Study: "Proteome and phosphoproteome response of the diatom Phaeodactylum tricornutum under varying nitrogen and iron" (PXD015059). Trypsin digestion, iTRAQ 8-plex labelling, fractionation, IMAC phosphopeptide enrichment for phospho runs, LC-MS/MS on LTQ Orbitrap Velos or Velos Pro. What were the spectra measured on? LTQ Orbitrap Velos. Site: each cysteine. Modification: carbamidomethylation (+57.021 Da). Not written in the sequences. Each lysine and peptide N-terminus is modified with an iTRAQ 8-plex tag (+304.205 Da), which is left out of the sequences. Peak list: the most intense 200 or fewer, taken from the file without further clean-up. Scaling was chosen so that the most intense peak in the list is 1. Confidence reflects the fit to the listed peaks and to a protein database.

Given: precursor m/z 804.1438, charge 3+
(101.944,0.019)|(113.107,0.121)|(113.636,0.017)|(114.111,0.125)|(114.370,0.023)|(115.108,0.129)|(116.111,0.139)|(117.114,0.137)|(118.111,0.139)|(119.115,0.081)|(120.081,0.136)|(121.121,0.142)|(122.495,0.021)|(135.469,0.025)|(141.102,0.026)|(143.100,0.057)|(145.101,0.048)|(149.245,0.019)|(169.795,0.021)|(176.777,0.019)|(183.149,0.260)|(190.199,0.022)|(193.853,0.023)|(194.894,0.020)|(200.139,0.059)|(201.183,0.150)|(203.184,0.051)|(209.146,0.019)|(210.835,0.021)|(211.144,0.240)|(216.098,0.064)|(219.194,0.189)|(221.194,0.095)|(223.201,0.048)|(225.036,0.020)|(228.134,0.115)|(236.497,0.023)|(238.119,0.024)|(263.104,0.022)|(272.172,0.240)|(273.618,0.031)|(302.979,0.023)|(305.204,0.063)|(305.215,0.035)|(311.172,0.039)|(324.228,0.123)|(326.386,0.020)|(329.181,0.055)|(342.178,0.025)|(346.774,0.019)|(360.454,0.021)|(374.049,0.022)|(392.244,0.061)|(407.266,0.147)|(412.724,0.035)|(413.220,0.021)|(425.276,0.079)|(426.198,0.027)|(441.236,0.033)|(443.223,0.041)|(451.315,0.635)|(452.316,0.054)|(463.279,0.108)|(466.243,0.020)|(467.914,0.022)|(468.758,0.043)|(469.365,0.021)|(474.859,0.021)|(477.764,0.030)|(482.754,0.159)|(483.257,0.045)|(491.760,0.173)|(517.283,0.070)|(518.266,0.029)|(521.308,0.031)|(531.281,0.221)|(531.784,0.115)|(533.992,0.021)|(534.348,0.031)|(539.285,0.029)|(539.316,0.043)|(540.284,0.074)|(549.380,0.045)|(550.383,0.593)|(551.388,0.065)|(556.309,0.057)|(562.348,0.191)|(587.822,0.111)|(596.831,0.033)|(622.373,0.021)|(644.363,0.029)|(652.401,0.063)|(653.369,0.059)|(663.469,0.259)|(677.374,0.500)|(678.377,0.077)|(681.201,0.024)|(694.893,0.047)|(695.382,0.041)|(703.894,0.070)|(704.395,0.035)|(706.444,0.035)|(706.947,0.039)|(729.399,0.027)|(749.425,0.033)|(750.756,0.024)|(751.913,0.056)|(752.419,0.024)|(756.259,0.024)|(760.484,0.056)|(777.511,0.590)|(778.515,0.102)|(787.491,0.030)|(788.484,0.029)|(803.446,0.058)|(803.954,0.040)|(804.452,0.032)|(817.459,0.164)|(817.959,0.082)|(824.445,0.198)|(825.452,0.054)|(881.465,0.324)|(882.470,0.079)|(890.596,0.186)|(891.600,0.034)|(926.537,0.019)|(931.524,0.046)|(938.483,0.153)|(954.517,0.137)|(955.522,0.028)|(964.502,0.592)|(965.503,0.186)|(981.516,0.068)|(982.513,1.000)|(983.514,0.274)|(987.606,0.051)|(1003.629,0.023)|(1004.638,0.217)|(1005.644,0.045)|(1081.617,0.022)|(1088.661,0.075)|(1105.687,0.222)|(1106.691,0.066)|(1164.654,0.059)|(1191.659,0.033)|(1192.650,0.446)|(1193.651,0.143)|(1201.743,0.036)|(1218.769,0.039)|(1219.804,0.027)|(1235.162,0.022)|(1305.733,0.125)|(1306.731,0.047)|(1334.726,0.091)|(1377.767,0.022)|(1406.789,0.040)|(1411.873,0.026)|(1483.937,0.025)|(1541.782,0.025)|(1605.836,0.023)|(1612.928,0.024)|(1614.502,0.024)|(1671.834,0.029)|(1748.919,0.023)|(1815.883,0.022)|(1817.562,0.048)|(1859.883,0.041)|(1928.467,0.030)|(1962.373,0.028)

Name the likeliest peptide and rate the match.
SAVDFGTPLLTNLNLVK
Confidence: confident, 99%

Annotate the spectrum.
113.107 is tag reporter; 114.111 is tag reporter; 115.108 is tag reporter; 116.111 is tag reporter; 117.114 is tag reporter; 118.111 is tag reporter; 119.115 is tag reporter; 121.121 is tag reporter; 183.149 is int. PL-CO; 200.139 is int. NL-CO; 211.144 is int. PL; 216.098 is int. TN; 228.134 is int. NL; 263.104 is int. DF; 305.215 is cleaved tag; 311.172 is int. LTN-H2O; 324.228 is int. PLL; 329.181 is int. LTN; 342.178 is int. NLN; 392.244 is b1; 425.276 is int. TPLL; 443.223 is int. TNLN; 451.315 is y1; 452.316 is y1 iso1; 463.279 is b2; 539.316 is int. PLLTN; 550.383 is y2; 551.388 is y2 iso1; 562.348 is b3; 652.401 is int. PLLTNL; 663.469 is y3; 677.374 is b4; 678.377 is b4 iso1; 706.444 is y10-NH3 2+; 706.947 is y10-NH3 2+ iso1; 760.484 is y4-NH3; 777.511 is y4; 778.515 is y4 iso1; 824.445 is b5; 825.452 is b5 iso1; 881.465 is b6; 882.470 is b6 iso1; 890.596 is y5; 891.600 is y5 iso1; 954.517 is a7; 955.522 is a7 iso1; 964.502 is b7-H2O; 965.503 is b7-H2O iso1; 982.513 is b7; 983.514 is b7 iso1; 987.606 is y6-NH3; 1004.638 is y6; 1005.644 is y6 iso1; 1088.661 is y7-NH3; 1105.687 is y7; 1106.691 is y7 iso1; 1164.654 is a9; 1192.650 is b9; 1193.651 is b9 iso1; 1201.743 is y8-NH3; 1218.769 is y8; 1305.733 is b10; 1306.731 is b10 iso1; 1406.789 is b11; 1411.873 is y10-NH3

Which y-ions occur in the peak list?
y1, y2, y3, y4, y5, y6, y7 and y8.

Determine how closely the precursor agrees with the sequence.
A theoretical m/z of 804.1437 puts the error at +0.1 ppm.

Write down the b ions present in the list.
b1, b2, b3, b4, b5, b6, b7, b9, b10 and b11.